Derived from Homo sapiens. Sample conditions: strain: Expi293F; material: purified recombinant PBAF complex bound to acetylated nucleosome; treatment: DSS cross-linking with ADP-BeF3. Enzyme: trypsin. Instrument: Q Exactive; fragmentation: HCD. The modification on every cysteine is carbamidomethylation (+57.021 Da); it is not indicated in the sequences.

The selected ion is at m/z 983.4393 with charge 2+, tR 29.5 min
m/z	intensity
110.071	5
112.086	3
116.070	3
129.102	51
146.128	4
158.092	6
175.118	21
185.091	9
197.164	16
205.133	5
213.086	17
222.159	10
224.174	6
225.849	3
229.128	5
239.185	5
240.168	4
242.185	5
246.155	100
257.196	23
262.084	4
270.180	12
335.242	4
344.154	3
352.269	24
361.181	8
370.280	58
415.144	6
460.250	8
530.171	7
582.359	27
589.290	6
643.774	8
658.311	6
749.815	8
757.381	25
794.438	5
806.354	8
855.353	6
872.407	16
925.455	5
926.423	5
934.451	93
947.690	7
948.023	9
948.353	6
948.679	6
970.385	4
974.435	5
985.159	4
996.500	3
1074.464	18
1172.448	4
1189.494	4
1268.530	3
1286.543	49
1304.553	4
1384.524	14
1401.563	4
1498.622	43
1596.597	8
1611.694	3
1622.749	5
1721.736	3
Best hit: KKIPDPDSDDVS(+79.97)EVDAR (0.98)
Modified residues: phosphorylation on S12 | Precursor error: -4.5 ppm | Matched intensity: 79% | Bonds covered: 11 of 16 | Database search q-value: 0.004 | Protein: SWI/SNF-related matrix-associated actin-dependent regulator of chromatin subfamily A member 4 (SMARCA4, P51532) | Protein's organism: Homo sapiens | Precursor neutral mass: 1964.864 Da | Residues whose order the peaks leave open: P4-D5, P6-D7, S8-D9, V11-S12
Fragment annotation:
110.071	5	?
112.086	3	immonium R-17
116.070	3	?
129.102	51	?
146.128	4	?
158.092	6	y1-17
175.118	21	y1
185.091	9	internal-PD-28
197.164	16	?
205.133	5	?
213.086	17	internal-PD
222.159	10	?
224.174	6	?
225.849	3	?
229.128	5	y2-17
239.185	5	b2-18
240.168	4	b2-17
242.185	5	internal-KI
246.155	100	y2
257.196	23	b2
262.084	4	?
270.180	12	?
335.242	4	?
344.154	3	y3-17
352.269	24	b3-18
361.181	8	y3
370.280	58	b3
415.144	6	internal-DPDS
460.250	8	y4
530.171	7	internal-PDSDD
582.359	27	b5
589.290	6	y5
643.774	8	y12-98^2
658.311	6	y6-98
749.815	8	y14-98^2
757.381	25	y7-98
794.438	5	b7
806.354	8	y15-98^2
855.353	6	y7
872.407	16	y8-98
925.455	5	?
926.423	5	?
934.451	93	precursor-98^2
947.690	7	?
948.023	9	?
948.353	6	?
948.679	6	?
970.385	4	y8
974.435	5	precursor-18^2
985.159	4	?
996.500	3	b9
1074.464	18	y10-98
1172.448	4	y10
1189.494	4	y11-98
1268.530	3	?
1286.543	49	y12-98
1304.553	4	?
1384.524	14	y12
1401.563	4	y13-98
1498.622	43	y14-98
1596.597	8	y14
1611.694	3	y15-98
1622.749	5	b15-98
1721.736	3	?